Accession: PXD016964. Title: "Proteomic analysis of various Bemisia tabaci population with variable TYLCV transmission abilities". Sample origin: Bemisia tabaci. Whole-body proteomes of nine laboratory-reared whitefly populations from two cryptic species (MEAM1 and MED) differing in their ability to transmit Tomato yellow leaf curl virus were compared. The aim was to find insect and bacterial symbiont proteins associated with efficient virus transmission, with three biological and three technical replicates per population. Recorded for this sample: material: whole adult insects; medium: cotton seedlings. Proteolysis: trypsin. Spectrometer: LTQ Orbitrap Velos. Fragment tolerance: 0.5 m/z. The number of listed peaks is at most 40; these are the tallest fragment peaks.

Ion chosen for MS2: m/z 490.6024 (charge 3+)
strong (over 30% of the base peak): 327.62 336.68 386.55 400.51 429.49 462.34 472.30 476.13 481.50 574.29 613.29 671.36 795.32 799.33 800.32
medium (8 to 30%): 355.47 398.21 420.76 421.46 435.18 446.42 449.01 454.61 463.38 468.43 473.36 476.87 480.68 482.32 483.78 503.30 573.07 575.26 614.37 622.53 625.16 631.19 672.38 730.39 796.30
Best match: IIRDDWPAMKPK (probable, 90%)
Modifications: none; Precursor mass error: -0.5 ppm; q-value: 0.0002
Peak identities:
- 336.68: y6^2+
- 429.49: y7^2+
- 671.36: y6
- 799.33: b6
- 613.29: b5
- 574.29: y5
- 400.51: b6^2+
- 800.32: b6 isotope
- 503.30: y4
- 449.01: b7^2+
- 614.37: b5 isotope
- 672.38: y6 isotope
- 575.26: y5 isotope
- 622.53: y10^2+